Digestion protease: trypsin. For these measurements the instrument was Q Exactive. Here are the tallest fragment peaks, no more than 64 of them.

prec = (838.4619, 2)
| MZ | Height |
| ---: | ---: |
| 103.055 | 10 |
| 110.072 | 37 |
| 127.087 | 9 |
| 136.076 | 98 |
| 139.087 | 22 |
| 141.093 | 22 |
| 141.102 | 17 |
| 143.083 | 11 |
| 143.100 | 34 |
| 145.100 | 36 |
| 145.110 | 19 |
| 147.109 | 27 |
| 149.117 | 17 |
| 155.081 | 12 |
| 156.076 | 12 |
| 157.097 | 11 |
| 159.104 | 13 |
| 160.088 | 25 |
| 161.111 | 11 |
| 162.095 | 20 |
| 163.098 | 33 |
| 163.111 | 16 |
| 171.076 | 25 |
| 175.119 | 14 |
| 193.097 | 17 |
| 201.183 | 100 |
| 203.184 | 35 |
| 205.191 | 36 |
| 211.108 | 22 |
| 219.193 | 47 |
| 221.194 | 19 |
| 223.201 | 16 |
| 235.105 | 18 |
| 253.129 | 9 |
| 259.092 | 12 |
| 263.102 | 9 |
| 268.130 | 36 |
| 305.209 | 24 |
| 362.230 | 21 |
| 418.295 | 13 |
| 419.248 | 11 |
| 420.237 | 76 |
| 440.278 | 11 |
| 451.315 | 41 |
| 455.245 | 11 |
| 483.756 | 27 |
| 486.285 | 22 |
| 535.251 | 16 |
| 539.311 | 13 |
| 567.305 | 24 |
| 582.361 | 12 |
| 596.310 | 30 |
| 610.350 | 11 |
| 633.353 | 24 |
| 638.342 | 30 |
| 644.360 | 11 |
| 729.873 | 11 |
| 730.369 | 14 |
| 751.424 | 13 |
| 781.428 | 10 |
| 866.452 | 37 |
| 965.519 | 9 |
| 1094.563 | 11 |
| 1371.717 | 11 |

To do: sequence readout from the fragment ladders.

With m/z 838.4619 and charge 2+, the precursor has a neutral mass of 1674.909 Da.

b ions, from the N-terminus, starting at a proton (1.007):
b1 420.237: +419.230 = D with the terminal +304.21
b2 567.305: +147.068 = F
b3 638.342: +71.037 = A
b4 751.424: +113.082 = L/I
b5 866.452: +115.028 = D
b6 965.519: +99.067 = V
b7 1094.563: +129.044 = E
Between the last b ion and the whole peptide (MH+ - H2O): 563.34 = a gap (could be K(+304.21) + M, in either order)

These singly charged ions give only part of the sequence: [iTRAQ8plex]-DFALDVE(563.34 Da). Leu and Ile weigh the same, so both are written L.

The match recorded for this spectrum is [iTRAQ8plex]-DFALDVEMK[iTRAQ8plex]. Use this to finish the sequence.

- MK[iTRAQ8plex]: calculated 563.341, observed 563.34
Its calculated mass is 1674.911 Da, and the precursor gives 1674.909.

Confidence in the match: 99%
Identified fragments:
ion	m/z
b_1	420.237
y_1	451.315
b_5	866.452
b_3	638.342
whole tag	305.209
b_2	567.305
a_2	539.311
b_4	751.424
y_2	582.361
b_7	1094.563
a_3	610.350
b_6	965.519